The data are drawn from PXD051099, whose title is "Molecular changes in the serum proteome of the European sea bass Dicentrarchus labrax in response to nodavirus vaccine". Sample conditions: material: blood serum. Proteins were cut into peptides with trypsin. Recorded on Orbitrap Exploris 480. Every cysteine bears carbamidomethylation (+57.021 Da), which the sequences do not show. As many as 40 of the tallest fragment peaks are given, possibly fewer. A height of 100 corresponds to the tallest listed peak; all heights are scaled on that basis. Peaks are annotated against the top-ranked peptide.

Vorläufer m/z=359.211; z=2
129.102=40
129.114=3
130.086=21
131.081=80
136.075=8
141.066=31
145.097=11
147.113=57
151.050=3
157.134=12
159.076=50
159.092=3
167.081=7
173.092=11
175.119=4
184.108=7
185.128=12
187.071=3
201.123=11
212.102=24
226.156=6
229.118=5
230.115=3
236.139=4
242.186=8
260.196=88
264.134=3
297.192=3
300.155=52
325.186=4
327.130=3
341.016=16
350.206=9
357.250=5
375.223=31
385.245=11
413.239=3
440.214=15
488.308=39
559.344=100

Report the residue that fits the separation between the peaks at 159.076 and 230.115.
The gap amounts to 71.039; the matching residue is alanine (A) at residue mass 71.037.

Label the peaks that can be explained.
y_1 (147.113); y_2 (260.196); y_3 (375.223); y_4 (488.308); y_5 (559.344); b_2 (159.076); b_3 (230.115); y_1-H2O (129.102); y_1-NH3 (130.086); y_2-H2O (242.186); b_2-H2O (141.066); b_3-H2O (212.102); b_4-H2O (325.186); b_5-H2O (440.214); a_2 (131.081); parent-H2O 2+ (350.206); TA-CO internal (145.097); AL-CO internal (157.134); TA internal (173.092); AL internal (185.128); LD-CO internal (201.123); LD internal (229.118); ALD internal (300.155); ALDI internal (413.239)

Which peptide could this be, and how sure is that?
GTALDIK, probability 0.95